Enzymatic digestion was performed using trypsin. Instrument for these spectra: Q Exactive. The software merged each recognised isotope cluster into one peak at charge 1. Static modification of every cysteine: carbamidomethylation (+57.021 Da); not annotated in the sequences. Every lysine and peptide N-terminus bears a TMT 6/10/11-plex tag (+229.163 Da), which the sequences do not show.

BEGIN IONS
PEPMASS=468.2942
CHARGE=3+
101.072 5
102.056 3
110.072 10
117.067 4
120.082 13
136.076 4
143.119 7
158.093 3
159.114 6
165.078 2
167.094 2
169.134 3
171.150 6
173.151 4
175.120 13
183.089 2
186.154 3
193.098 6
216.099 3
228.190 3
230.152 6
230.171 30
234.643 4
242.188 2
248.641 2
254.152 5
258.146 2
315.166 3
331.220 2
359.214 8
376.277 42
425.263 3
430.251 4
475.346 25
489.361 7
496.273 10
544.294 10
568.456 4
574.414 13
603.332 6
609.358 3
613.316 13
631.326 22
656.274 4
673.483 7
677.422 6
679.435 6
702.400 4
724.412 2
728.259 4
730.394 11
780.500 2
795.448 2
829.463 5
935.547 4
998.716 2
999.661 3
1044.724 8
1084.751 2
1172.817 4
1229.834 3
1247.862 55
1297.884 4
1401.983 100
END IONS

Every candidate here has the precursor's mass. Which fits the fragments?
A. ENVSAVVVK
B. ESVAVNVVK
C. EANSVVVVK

EANSVVVVK, labeled C.

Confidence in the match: very high
Fragment matches: E immonium (102.06) | whole tag (230.17) | a1 (331.22) | b1 (359.21) | y1 (376.28) | b2 (430.25) | y2 (475.35) | b3 (544.29) | y3 (574.41) | a4 (603.33) | b4-H2O (613.32) | b4 (631.33) | y4 (673.48) | a5 (702.40) | b5 (730.39) | b6 (829.46)